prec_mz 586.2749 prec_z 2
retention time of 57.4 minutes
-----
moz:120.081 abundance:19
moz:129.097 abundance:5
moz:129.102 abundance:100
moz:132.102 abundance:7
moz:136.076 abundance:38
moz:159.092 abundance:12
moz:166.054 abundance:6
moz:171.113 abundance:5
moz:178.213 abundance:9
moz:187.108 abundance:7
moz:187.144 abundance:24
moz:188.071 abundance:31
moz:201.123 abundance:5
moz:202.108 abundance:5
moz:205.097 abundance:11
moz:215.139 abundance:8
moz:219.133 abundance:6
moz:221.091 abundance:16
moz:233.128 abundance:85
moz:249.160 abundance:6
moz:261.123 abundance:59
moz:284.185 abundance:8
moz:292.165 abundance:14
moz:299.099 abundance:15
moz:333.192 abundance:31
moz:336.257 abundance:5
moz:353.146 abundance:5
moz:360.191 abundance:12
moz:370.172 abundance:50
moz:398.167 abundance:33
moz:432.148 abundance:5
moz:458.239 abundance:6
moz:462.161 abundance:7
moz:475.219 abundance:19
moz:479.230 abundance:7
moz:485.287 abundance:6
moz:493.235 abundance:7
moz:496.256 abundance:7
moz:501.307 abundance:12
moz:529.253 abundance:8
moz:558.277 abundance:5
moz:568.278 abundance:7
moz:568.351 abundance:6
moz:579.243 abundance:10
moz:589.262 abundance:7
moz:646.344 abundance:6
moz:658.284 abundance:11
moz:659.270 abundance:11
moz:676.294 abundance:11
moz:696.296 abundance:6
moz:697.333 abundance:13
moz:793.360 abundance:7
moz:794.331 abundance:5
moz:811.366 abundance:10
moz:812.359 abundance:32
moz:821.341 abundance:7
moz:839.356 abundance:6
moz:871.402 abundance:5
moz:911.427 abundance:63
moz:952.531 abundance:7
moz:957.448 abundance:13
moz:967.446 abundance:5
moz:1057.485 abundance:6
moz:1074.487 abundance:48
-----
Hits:
  PYVDNSYKW 0.99
Modified residues: none; Error: +0.6 ppm; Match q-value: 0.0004; From protein: Serine beta-lactamase-like protein LACTB, mitochondrial (LACTB, P83111); Taxon: Homo sapiens
Assigned peaks:
-----
moz:120.081 abundance:19 assignment:unknown
moz:129.097 abundance:5 assignment:unknown
moz:129.102 abundance:100 assignment:unknown
moz:132.102 abundance:7 assignment:unknown
moz:136.076 abundance:38 assignment:immonium Y
moz:159.092 abundance:12 assignment:immonium W
moz:166.054 abundance:6 assignment:unknown
moz:171.113 abundance:5 assignment:unknown
moz:178.213 abundance:9 assignment:unknown
moz:187.108 abundance:7 assignment:unknown
moz:187.144 abundance:24 assignment:unknown
moz:188.071 abundance:31 assignment:unknown
moz:201.123 abundance:5 assignment:unknown
moz:202.108 abundance:5 assignment:unknown
moz:205.097 abundance:11 assignment:y1
moz:215.139 abundance:8 assignment:unknown
moz:219.133 abundance:6 assignment:unknown
moz:221.091 abundance:16 assignment:unknown
moz:233.128 abundance:85 assignment:a2
moz:249.160 abundance:6 assignment:unknown
moz:261.123 abundance:59 assignment:b2
moz:284.185 abundance:8 assignment:unknown
moz:292.165 abundance:14 assignment:int(YK)
moz:299.099 abundance:15 assignment:unknown
moz:333.192 abundance:31 assignment:y2
moz:336.257 abundance:5 assignment:unknown
moz:353.146 abundance:5 assignment:unknown
moz:360.191 abundance:12 assignment:b3
moz:370.172 abundance:50 assignment:unknown
moz:398.167 abundance:33 assignment:y6-NH3 2+
moz:432.148 abundance:5 assignment:unknown
moz:458.239 abundance:6 assignment:unknown
moz:462.161 abundance:7 assignment:unknown
moz:475.219 abundance:19 assignment:b4
moz:479.230 abundance:7 assignment:y3-NH3
moz:485.287 abundance:6 assignment:unknown
moz:493.235 abundance:7 assignment:unknown
moz:496.256 abundance:7 assignment:y3
moz:501.307 abundance:12 assignment:unknown
moz:529.253 abundance:8 assignment:unknown
moz:558.277 abundance:5 assignment:unknown
moz:568.278 abundance:7 assignment:unknown
moz:568.351 abundance:6 assignment:unknown
moz:579.243 abundance:10 assignment:unknown
moz:589.262 abundance:7 assignment:b5
moz:646.344 abundance:6 assignment:unknown
moz:658.284 abundance:11 assignment:b6-H2O
moz:659.270 abundance:11 assignment:b6-NH3
moz:676.294 abundance:11 assignment:b6
moz:696.296 abundance:6 assignment:unknown
moz:697.333 abundance:13 assignment:y5
moz:793.360 abundance:7 assignment:unknown
moz:794.331 abundance:5 assignment:unknown
moz:811.366 abundance:10 assignment:a7
moz:812.359 abundance:32 assignment:y6
moz:821.341 abundance:7 assignment:b7-H2O
moz:839.356 abundance:6 assignment:b7
moz:871.402 abundance:5 assignment:unknown
moz:911.427 abundance:63 assignment:y7
moz:952.531 abundance:7 assignment:unknown
moz:957.448 abundance:13 assignment:unknown
moz:967.446 abundance:5 assignment:b8
moz:1057.485 abundance:6 assignment:unknown
moz:1074.487 abundance:48 assignment:y8
-----

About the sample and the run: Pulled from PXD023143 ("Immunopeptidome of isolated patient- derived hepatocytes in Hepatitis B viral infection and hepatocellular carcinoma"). Organism of origin: Homo sapiens. The sample: extract: HLA-I bound peptides (immunoprecipitation). Keep in mind that nobody digested this sample with a protease before measuring it. Fragmentation: HCD; instrument: Orbitrap Fusion Lumos.